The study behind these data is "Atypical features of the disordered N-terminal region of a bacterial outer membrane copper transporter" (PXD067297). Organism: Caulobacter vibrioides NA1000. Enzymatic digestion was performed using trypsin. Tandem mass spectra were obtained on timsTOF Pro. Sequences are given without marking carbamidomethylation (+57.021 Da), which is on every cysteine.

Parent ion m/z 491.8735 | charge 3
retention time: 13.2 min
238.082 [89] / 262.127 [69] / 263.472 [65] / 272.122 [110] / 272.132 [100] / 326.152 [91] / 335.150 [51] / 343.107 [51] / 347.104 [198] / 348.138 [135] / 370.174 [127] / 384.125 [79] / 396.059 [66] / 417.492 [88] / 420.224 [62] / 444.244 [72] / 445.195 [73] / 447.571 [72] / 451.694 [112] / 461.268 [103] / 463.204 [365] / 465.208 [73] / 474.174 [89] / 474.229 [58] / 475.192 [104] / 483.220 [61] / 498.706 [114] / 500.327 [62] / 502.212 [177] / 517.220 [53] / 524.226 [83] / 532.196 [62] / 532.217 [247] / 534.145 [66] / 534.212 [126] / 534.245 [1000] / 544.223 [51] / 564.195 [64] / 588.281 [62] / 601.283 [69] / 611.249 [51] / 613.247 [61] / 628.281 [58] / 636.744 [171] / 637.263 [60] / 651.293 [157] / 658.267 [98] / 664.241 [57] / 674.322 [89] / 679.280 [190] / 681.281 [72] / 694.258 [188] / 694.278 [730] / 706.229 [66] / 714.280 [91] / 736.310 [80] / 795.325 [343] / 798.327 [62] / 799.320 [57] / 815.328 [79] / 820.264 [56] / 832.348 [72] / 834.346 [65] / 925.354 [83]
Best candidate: GKDCAFTCAQCR
Estimated probability: 99%
Modified residues: only the fixed ones; Calculated mass: 1472.5959 Da; Intensity explained: 46%; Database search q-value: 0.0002; From protein: GT1-family glycosyltransferase (CCNA_00469, A0A0H3C3T2); Position in protein: 151-162; Observed mass: 1472.599 Da
Assignments:
534.245  y_4
694.278  y_5
463.204  y_3
795.325  y_6
532.217  b_5
347.104  internal DCA
679.280  b_6
651.293  a_6
498.706  y_8-17^2
925.354  y_7-17
445.195  y_3-18
517.220  y_4-17
335.150  y_2